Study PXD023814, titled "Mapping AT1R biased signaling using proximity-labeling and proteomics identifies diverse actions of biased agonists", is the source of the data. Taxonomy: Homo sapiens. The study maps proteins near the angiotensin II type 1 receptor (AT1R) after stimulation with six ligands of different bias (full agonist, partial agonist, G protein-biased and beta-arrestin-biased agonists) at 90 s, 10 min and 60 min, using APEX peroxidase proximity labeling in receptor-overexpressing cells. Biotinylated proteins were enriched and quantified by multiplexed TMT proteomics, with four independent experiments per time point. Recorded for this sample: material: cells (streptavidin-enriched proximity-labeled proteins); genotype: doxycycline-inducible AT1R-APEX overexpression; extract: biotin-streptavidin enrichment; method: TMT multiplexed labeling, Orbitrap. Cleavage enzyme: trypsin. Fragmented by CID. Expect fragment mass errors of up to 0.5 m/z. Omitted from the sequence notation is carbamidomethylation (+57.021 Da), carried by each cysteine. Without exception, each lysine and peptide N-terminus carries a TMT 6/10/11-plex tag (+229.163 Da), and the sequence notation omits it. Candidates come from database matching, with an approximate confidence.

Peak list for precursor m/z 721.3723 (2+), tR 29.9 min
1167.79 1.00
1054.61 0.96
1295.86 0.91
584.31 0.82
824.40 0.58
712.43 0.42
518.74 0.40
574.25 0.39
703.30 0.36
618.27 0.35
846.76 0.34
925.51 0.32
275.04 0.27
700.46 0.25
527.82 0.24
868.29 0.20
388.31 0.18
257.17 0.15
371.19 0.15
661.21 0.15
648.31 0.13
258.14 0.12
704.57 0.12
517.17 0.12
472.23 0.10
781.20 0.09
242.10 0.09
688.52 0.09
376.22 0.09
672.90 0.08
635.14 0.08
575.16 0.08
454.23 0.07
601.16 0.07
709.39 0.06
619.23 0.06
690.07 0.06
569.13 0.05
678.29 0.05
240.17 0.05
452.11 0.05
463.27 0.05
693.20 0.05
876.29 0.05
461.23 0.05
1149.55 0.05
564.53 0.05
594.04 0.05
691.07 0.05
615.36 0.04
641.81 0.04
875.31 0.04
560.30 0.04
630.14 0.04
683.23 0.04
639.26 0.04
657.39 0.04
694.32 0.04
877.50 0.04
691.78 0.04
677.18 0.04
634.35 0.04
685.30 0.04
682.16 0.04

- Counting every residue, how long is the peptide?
  11 residues.

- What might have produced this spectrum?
  SGSISYTELQQ (near certain)

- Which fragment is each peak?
  y2 +QQ 275.04, y3 +L 388.31, y4 +E 517.17, y5 +T 618.27, y6 +Y 781.20, y7 +S 868.29, b3 +SGS 461.23, b4 +I 574.25, b5 +S 661.21, b6 +Y 824.40, b7 +T 925.51, b8 +E 1054.61, b9 +L 1167.79, b10 +Q 1295.86, y2-H2O 257.17, y3-NH3 371.19, y5-NH3 601.16, b9-H2O 1149.55, p-H2O++ 712.43, b4 13C 575.16, y5 13C 619.23

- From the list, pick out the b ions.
  b3, b4, b5, b6, b7, b8, b9 and b10.